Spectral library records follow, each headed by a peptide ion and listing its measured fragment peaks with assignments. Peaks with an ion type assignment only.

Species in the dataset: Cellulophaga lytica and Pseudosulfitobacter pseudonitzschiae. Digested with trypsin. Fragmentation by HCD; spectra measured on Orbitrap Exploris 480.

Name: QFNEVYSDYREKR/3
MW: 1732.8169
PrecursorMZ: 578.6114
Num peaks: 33
101.071 83 a1
120.081 144 Imm-F
136.076 92 Imm-Y
175.121 197 y1
226.083 42 NE-H2O internal
244.093 137 NE internal
248.139 197 a2
258.123 78 b2-H2O
259.107 107 b2-NH3
276.133 45 b2
303.214 239 y2
343.162 43 NEV internal
367.701 63 y5-NH3++
373.150 233 b3-NH3
376.214 999 y5++
477.245 214 y7++
501.210 62 b4-H2O
502.194 134 b4-NH3
549.770 42 y8-H2O++
550.265 63 y8-NH3++
558.776 954 y8++
572.610 879 precursor-H2O+++
599.803 43 y9-NH3++
608.310 559 y9++
663.827 154 y10-H2O++
672.831 336 y10++
721.341 140 y11-NH3++
729.853 727 y11++
751.418 40 y5
771.355 48 b12-H2O++
803.388 220 y12++
936.452 40 y7-NH3
965.402 150 b8-H2O
Certainty: 0.90

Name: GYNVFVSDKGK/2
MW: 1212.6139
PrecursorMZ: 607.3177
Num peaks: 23
120.081 165 Imm-F
129.102 467 y1-H2O
130.086 108 y1-NH3
136.076 160 Imm-Y
147.113 256 y1
186.124 169 y2-H2O
193.097 409 a2
204.135 55 y2
214.119 71 NV internal
221.092 224 b2
332.229 164 y3
335.135 475 b3
406.212 131 a4
434.205 127 b4
447.256 57 y4
497.269 68 y9++
534.285 377 y5
598.802 150 precursor-NH3++
633.357 369 y6
762.415 70 y7-H2O
780.426 999 y7
879.496 255 y8
993.534 220 y9
Certainty: 0.99